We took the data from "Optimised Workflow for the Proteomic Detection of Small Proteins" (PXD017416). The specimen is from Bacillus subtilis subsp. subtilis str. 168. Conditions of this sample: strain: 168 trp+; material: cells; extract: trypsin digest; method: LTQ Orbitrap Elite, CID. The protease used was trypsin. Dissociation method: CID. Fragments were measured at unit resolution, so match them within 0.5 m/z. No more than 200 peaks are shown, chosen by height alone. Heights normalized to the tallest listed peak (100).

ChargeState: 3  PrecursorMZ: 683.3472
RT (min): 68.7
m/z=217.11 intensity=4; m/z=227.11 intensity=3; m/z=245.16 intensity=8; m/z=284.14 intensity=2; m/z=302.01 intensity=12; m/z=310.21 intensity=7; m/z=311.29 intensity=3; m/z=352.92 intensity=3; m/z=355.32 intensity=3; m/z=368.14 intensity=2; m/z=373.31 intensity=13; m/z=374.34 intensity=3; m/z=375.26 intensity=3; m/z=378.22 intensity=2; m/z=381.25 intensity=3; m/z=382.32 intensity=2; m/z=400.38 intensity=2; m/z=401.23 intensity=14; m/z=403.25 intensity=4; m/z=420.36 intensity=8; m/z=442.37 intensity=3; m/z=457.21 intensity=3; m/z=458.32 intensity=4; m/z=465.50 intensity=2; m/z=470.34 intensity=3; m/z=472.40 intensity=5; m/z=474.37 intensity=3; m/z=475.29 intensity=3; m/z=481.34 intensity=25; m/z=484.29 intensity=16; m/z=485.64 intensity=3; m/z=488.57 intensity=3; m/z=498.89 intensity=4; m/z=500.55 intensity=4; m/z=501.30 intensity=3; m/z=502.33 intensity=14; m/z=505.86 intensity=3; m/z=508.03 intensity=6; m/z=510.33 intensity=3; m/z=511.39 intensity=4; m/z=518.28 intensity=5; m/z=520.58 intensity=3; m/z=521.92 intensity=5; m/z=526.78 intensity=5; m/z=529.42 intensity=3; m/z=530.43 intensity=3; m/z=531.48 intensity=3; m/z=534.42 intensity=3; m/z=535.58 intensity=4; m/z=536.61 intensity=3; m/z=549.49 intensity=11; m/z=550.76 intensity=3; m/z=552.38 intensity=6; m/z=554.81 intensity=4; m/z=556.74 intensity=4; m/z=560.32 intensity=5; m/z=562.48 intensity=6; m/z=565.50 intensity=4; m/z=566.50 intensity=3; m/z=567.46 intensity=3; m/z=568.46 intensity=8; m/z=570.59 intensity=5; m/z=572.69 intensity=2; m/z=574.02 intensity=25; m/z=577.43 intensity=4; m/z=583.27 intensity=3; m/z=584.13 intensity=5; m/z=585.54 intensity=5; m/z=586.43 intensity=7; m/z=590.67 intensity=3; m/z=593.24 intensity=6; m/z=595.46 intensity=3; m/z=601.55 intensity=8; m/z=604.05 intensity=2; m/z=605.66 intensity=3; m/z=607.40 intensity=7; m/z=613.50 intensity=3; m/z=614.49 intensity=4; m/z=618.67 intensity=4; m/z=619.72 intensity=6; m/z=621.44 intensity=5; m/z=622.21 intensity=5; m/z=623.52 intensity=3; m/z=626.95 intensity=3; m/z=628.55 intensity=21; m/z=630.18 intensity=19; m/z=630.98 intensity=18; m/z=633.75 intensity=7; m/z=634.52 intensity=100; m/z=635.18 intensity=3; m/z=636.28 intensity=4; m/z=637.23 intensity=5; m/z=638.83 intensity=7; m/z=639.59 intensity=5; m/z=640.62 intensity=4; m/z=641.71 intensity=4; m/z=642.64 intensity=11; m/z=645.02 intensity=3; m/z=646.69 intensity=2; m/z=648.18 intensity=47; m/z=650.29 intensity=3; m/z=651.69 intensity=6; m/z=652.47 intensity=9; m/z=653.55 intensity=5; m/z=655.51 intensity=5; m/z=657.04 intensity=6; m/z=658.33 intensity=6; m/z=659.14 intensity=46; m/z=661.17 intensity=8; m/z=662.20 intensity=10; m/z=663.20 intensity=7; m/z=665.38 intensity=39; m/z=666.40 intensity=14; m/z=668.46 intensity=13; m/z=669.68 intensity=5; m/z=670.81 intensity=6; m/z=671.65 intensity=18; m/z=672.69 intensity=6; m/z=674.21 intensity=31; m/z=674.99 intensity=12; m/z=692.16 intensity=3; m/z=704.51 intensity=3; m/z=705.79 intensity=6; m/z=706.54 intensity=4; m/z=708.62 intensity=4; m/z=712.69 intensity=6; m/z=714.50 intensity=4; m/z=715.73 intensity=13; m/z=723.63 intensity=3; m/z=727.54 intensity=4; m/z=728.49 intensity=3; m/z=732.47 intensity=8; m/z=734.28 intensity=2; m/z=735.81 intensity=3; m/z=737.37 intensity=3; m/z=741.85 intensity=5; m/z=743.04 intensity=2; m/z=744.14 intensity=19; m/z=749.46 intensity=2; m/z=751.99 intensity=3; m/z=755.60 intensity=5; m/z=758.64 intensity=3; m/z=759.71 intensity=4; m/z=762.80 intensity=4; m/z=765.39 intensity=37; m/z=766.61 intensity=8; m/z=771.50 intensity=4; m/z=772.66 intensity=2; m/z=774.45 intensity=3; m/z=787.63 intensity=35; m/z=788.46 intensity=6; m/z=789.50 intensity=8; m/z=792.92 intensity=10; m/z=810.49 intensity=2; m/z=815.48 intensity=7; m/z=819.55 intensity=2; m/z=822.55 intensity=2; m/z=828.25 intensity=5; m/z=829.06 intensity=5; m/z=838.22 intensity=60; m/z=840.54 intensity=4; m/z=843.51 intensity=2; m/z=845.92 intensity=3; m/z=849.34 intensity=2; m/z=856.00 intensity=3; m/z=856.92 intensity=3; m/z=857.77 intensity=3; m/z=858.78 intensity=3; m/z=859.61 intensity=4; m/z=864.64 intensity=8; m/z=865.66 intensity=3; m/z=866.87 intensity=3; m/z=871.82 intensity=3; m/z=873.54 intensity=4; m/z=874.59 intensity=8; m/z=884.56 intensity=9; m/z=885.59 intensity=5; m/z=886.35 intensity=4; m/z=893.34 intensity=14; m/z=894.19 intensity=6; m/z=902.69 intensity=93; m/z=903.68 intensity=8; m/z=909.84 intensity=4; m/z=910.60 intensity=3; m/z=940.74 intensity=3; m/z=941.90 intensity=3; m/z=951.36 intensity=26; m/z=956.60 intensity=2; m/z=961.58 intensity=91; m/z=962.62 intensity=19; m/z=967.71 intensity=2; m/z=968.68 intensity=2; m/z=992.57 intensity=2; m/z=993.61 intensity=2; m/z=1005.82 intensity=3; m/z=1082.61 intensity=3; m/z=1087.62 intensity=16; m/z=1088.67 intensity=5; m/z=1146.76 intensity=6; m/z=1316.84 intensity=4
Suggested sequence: FPETSGIGIK(cam)PVSEEGTSR
Chance of being right: 0.90
Modified residues: carbamidomethylation on K10
Calculated mass: 2047.0222 Da
Error: -1.2 ppm
Matched intensity: 41%
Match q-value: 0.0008
Source protein: Isocitrate dehydrogenase [NADP] (icd, P39126)
Protein positions: 181-199
Precursor neutral mass: 2047.020 Da
Order not shown by the fragments: P11-V12, S13-E14, G16-R19
Interpreted peaks: y4 (420.36), y5 (549.49), y7 (765.39), y9 (961.58), y9++ (481.34), y10++ (574.02), y12 (1316.84), y12++ (659.14), y13++ (715.73), y14++ (744.14), y15++ (787.63), y16++ (838.22), y17++ (902.69), y18++ (951.36), y18+++ (634.52), b2 (245.16), b4 (475.29), b7 (732.47), b8 (789.50), b10 (1087.62), b12++ (642.64), b9-H2O (884.56), b9-H2O isotope (885.59), y9 isotope (962.62), b10 isotope (1088.67)